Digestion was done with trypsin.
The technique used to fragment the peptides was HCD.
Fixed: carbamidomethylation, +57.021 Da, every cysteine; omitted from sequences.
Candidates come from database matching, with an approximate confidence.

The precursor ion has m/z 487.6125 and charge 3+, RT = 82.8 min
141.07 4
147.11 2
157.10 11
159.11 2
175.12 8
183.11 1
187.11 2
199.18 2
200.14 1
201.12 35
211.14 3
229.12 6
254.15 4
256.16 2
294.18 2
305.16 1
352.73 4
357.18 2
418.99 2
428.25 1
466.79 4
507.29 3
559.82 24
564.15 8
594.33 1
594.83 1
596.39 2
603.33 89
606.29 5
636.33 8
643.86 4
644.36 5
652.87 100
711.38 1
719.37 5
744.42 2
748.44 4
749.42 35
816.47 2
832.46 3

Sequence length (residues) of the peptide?
Residue count: 13.

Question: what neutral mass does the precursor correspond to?
From (m/z − 1.00728) × 3 we get 1459.816 Da.

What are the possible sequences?
GVVSGEVERLLFR
Posterior probability: 0.99

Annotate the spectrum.
mz,ion
652.87,y11 2+
603.33,y10 2+
201.12,int EV-CO
559.82,y9 2+
157.10,b2
175.12,y1
229.12,int EV
644.36,b12 2+ isotope
466.79,y7 2+
643.86,b12 2+
352.73,y5 2+
159.11,int VS-CO
187.11,int VS
256.16,b3
816.47,y6-NH3
594.83,y10-H2O 2+ isotope
594.33,y10-H2O 2+
305.16,y2-NH3

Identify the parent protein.
CCAAT/enhancer-binding protein zeta (CEBPZ, Q03701), residues 418 to 430.

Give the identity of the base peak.
m/z 652.87 is assigned as y11 2+, that is, the last 11 residues (VSGEVERLLFR), charge 2+.

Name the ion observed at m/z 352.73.
The signal at m/z 352.73 is annotated y5 2+: the last 5 residues (RLLFR), charge 2+.

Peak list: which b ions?
b2, b3 and b12.